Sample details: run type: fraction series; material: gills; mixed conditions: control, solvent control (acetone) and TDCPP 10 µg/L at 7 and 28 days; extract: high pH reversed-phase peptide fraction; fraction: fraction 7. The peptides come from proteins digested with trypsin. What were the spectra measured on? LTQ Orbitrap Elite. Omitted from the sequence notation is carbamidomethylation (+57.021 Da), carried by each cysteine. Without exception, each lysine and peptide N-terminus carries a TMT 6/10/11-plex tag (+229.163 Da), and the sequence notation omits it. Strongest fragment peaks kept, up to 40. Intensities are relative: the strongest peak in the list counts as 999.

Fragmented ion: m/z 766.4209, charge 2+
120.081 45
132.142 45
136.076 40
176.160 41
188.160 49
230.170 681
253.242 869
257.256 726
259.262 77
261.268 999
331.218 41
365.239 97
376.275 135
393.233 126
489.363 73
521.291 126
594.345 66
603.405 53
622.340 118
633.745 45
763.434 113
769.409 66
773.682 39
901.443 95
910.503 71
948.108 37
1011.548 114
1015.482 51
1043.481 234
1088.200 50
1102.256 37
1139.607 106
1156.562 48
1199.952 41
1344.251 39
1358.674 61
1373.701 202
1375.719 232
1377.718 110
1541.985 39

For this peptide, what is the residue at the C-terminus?
K, that is, lysine.

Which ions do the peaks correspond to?
y1 +K (376.275) | y2 +L (489.363) | y3 +N (603.405) | y4 +C (763.434) | y5 +F (910.503) | y6 +T (1011.548) | y7 +Q (1139.607) | b1 +Y (393.233) | b2 +Q (521.291) | b3 +T (622.340) | b4 +F (769.409) | b6 +CN (1043.481) | b7 +L (1156.562) | a1 (365.239) | a3 (594.345) | a6 (1015.482) | imm(F) (120.081) | imm(Y) (136.076) | whole tag (230.170)

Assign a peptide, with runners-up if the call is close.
{"YQTFCNLK": 0.99}

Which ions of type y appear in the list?
y1, y2, y3, y4, y5, y6 and y7.

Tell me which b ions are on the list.
b1, b2, b3, b4, b6 and b7.